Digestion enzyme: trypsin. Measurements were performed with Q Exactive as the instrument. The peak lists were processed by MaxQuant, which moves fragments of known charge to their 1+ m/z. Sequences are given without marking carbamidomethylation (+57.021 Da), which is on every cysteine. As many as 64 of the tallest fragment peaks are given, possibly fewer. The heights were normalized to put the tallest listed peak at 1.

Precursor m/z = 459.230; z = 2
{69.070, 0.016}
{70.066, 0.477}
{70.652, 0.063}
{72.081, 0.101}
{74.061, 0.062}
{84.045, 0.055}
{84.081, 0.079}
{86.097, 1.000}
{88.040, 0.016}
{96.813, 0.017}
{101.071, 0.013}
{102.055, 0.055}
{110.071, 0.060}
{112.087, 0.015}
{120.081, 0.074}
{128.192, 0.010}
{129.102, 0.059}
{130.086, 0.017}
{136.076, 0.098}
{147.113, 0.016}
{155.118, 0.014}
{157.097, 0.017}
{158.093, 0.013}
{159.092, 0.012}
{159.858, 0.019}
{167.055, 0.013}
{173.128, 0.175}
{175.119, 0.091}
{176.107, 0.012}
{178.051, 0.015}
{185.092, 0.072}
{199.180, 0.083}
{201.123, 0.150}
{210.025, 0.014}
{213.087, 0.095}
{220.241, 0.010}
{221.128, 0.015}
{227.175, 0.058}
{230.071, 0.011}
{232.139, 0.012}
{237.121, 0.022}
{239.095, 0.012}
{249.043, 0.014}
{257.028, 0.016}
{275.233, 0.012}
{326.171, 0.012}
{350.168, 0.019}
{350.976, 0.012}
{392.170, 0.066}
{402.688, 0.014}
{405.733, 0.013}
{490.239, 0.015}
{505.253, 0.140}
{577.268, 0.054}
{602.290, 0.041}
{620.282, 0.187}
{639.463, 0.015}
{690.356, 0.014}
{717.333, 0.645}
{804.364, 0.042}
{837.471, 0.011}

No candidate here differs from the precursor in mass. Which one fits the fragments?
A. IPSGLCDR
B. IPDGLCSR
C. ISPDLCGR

C.

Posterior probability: 0.99
Fragment matches:
- 70.07: imm P
- 86.10: imm L/I
- 88.04: imm D
- 112.09: imm R-NH3
- 157.10: SP-CO internal
- 158.09: y1-NH3
- 173.13: a2
- 175.12: y1
- 185.09: SP internal
- 201.12: b2
- 213.09: PD internal
- 232.14: y2
- 326.17: PDL internal
- 350.17: y6-H2O++
- 392.17: y3
- 402.69: y7++
- 505.25: y4
- 620.28: y5
- 717.33: y6
- 804.36: y7